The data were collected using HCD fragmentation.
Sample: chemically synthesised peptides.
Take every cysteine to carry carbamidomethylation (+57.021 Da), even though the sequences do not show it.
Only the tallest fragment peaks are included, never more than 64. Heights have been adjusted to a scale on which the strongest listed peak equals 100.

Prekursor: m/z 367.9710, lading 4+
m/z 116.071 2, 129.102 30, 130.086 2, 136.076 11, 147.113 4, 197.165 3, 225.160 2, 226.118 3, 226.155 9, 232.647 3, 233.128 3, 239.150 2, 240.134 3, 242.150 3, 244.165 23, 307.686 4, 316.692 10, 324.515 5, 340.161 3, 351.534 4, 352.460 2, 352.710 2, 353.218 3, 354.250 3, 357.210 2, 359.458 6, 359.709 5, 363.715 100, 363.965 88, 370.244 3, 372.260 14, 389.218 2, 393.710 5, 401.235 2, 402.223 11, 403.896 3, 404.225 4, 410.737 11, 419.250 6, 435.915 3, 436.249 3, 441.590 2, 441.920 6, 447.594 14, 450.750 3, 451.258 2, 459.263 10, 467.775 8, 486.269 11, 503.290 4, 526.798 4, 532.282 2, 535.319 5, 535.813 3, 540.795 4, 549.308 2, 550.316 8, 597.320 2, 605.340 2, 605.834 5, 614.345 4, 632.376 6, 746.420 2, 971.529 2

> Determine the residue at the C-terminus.
Lysine [K].

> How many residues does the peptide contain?
Residues: 12.

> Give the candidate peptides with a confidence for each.
* KLQKPQNPYKPK (confident)

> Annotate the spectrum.
363.715 [p-NH3++++], 363.965 [p-NH3++++ isotope], 129.102 [y1-H2O+], 244.165 [y2+], 372.260 [y3+], 447.594 [y11+++], 486.269 [y8++], 136.076 [immonium Y], 410.737 [b7-NH3++], 316.692 [y5++], 459.263 [b8-NH3++], 226.155 [y2-H2O+], 467.775 [b8++], 550.316 [y9++], 419.250 [b7++], 632.376 [y5+], 605.834 [y10-NH3++], 535.319 [y4+], 324.515 [y8+++], 614.345 [y10++], 147.113 [y1+], 540.795 [b9-NH3++], 370.244 [b3+], 353.218 [b3-NH3+], 354.250 [y3-H2O+], 242.150 [int. LQ], 226.118 [int. PQ], 340.161 [int. PQN], 389.218 [int. PYK], 549.308 [b9++], 441.590 [b11+++], 746.420 [y6+], 225.160 [b2-NH3+], 130.086 [y1-NH3+], 971.529 [y8+]

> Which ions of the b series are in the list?
b3, b7, b8, b9 and b11.

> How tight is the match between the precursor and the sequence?
The expected m/z is 367.9713, making the error -0.9 ppm.